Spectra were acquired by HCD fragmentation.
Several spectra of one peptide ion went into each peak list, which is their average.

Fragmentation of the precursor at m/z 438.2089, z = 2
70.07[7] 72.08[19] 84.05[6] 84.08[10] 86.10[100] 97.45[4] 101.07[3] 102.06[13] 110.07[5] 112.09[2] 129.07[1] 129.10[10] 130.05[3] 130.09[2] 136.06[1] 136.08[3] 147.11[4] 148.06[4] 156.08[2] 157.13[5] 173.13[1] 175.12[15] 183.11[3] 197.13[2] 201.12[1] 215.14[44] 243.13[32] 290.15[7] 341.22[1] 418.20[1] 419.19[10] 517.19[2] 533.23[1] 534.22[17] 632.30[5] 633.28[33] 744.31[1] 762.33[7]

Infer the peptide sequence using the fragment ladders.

The precursor ion at m/z 438.2089 carries charge 2+, so its neutral mass is 874.403 Da.

y-ion series, C-terminus onward, starting at 19.018 (water plus a proton):
y1 175.12: +156.10 = R
y2 290.15: +115.03 = D
y3 419.19: +129.04 = E
y4 534.22: +115.03 = a mass that would fit D
y5 633.28: +99.06 = V
y6 762.33: +129.05 = E
Taking the last y ion from MH+ leaves 113.08 = L/I

Sequence with mass gaps: LEV[115.03]EDR. L stands for leucine or isoleucine, which have the same mass.

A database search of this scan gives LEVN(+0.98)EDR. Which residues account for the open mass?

115.03 Da is N(+0.98), whose residues add up to 115.027.
The whole peptide comes to 874.403 Da, against 874.403 measured.

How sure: 99%
Ions assigned:
imm L/I	86.10
a2	215.14
y5	633.28
b2	243.13
imm V	72.08
y4	534.22
y1	175.12
imm E	102.06
y3	419.19
y6	762.33
y2	290.15
imm E-H2O	84.05
imm R-NH3	112.09
y4-NH3	517.19
y6-H2O	744.31